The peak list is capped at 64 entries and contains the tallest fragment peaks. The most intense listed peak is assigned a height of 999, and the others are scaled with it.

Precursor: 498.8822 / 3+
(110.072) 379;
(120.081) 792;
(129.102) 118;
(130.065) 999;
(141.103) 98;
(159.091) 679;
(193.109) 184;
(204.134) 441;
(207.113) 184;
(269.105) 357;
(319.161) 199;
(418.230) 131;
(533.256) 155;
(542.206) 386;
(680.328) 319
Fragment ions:
204.134 y2
319.161 y3
418.230 y4
533.256 y5
680.328 y6
269.105 b2
542.206 b5
129.102 y1-H2O
110.072 imm. H
120.081 imm. F
159.091 imm. W
Leading candidate: HMGTDWSFDVDGK
Match confidence: confident
Other possibilities: none in contention
Modifications: none
Theoretical neutral mass: 1493.6245 Da
Explained intensity: 73%
Backbone bonds with an ion: 7 of 12
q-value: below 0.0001
Protein match: Molecular chaperone DnaK (dnaK, A0ACD4B5A9)
Protein positions: 72-84
Precursor neutral mass: 1493.625 Da

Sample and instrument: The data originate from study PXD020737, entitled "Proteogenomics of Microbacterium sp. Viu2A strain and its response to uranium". The biological material was derived from Microbacterium sp. Shotgun proteomics of the bacterium Microbacterium sp. Viu2A exposed to 10 µM uranyl nitrate versus an unexposed control. Cells were sampled 30 min, 4 h and 24 h after exposure, and proteins were identified against a database derived from the strain's complete genome. Conditions of this sample: strain: Viu2A. The proteins had been digested by trypsin. Measurements were performed with Q Exactive HF as the instrument.